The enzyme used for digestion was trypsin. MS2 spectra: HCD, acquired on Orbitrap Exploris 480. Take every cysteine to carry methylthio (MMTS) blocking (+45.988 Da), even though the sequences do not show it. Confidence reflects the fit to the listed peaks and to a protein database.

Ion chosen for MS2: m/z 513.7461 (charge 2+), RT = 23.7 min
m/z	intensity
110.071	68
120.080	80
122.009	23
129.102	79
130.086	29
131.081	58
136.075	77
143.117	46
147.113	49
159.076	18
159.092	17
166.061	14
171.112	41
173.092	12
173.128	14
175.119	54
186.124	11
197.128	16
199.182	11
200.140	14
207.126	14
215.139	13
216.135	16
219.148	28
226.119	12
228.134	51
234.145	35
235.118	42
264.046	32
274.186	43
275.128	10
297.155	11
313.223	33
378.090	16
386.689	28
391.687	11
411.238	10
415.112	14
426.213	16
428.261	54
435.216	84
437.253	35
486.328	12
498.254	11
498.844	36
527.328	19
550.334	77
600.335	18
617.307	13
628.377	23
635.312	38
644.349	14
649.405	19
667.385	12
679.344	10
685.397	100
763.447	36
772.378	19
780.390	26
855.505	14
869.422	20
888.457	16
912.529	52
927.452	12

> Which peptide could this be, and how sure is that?
  CNNVLYVR (confidence 99%)

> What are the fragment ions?
136.075 is imm. Y, 550.334 is y4, 175.119 is y1, 274.186 is y2, 763.447 is y6, 437.253 is y3, 264.046 is b2, 122.009 is a1, 649.405 is y5, 378.090 is b3

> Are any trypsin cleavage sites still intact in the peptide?
Zero missed sites.

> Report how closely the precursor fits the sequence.
The computed m/z is 513.7466; the error is therefore -1.0 ppm.

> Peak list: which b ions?
b2 and b3.

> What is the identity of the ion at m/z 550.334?
The peak at m/z 550.334 comes from y4, that is, the last 4 residues (LYVR), charge 1+.